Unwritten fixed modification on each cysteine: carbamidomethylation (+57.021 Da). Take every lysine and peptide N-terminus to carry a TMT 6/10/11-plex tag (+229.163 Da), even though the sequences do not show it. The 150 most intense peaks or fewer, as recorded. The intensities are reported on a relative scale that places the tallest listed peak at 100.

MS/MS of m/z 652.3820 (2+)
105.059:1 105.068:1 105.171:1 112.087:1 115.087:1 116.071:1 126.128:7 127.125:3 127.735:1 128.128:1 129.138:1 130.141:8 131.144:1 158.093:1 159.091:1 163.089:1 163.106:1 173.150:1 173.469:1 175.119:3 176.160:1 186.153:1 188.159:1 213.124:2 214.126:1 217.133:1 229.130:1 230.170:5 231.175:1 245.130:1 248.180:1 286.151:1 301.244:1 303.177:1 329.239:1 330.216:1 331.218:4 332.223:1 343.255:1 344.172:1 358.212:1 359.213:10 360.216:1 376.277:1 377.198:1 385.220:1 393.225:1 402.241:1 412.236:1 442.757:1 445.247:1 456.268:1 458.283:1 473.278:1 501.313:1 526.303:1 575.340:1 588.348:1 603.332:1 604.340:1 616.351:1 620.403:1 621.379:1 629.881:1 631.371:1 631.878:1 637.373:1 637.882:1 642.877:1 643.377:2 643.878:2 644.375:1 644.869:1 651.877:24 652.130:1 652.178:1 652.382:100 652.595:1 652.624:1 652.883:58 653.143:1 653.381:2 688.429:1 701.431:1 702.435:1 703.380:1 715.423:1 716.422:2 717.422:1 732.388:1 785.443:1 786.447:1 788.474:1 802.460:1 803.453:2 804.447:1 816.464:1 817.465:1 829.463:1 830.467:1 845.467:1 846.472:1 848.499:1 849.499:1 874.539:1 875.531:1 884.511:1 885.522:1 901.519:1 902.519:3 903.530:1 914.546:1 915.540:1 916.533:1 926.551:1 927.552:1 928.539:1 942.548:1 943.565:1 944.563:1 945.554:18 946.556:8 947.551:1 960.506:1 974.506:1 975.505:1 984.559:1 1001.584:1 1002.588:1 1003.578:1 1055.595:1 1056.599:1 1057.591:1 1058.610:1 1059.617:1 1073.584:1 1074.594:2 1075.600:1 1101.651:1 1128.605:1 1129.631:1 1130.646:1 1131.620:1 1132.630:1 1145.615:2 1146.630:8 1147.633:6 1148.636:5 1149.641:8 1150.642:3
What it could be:
* EPFISVVGAR (99%)
Modified residues: only the fixed ones
Bonds covered: 9 of 9
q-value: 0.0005
From protein: Chitin-binding type-2 domain-containing protein (CHLRE_08g363100v5, A0A2K3DGN6)
Residues: 532-541
Organism: Chlamydomonas reinhardtii
Observed mass: 1302.749 Da
Interpreted peaks:
| m/z | ion |
|---|---|
| 175.12 | y1 +R |
| 303.18 | y3 +GA |
| 402.24 | y4 +V |
| 501.31 | y5 +V |
| 588.35 | y6 +S |
| 701.43 | y7 +I |
| 848.50 | y8 +F |
| 945.55 | y9 +P |
| 473.28 | y9(2+) |
| 359.21 | b1 +E |
| 456.27 | b2 +P |
| 603.33 | b3 +F |
| 716.42 | b4 +I |
| 803.45 | b5 +S |
| 902.52 | b6 +V |
| 1001.58 | b7 +V |
| 1058.61 | b8 +G |
| 1129.63 | b9 +A |
| 158.09 | y1-NH3 |
| 229.13 | y2-NH3 |
| 286.15 | y3-NH3 |
| 385.22 | y4-NH3 |
| 927.55 | y9-H2O |
| 928.54 | y9-NH3 |
| 785.44 | b5-H2O |
| 884.51 | b6-H2O |
| 331.22 | a1 |
| 575.34 | a3 |
| 688.43 | a4 |
| 1101.65 | a9 |
| 643.38 | precursor-H2O(2+) |
| 652.38 | precursor(2+) |
| 217.13 | int. PF-CO |
| 245.13 | int. PF |
| 358.21 | int. PFI |
| 445.25 | int. PFIS |
| 112.09 | immonium R-NH3 |
| 230.17 | tag ion |
| 126.13 | reporter |
| 127.13 | reporter |
| 128.13 | reporter |
| 129.14 | reporter |
| 130.14 | reporter |
| 131.14 | reporter |
| 231.18 | tag ion iso1 |
| 332.22 | a1 iso1 |
| 360.22 | b1 iso1 |
| 604.34 | b3 iso1 |
| 643.88 | precursor-H2O(2+) iso1 |
| 644.38 | precursor-H2O(2+) iso2 |
| 652.88 | precursor(2+) iso1 |
| 653.38 | precursor(2+) iso2 |
| 702.44 | y7 iso1 |
| 717.42 | b4 iso1 |
| 786.45 | b5-H2O iso1 |
| 849.50 | y8 iso1 |
| 885.52 | b6-H2O iso1 |
| 903.53 | b6 iso1 |
| 946.56 | y9 iso1 |
| 947.55 | y9 iso2 |
| 1002.59 | b7 iso1 |
| 1059.62 | b8 iso1 |
Likely co-fragmented peptide: VEISGNLWR/2 at m/z 651.87, with b2 458.28, b5 715.42, b6 829.46, y7 845.47, b7 942.55, y8 974.51

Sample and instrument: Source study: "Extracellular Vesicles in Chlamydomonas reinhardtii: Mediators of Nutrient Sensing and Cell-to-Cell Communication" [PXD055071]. The specimen is from Chlamydomonas reinhardtii. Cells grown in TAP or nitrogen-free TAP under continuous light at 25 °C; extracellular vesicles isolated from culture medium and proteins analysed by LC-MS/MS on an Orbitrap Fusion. Experimental condition: material: extracellular vesicles from culture medium. The proteins were cleaved with trypsin. The peptide ions were fragmented by HCD; the mass spectrometer was Orbitrap Fusion.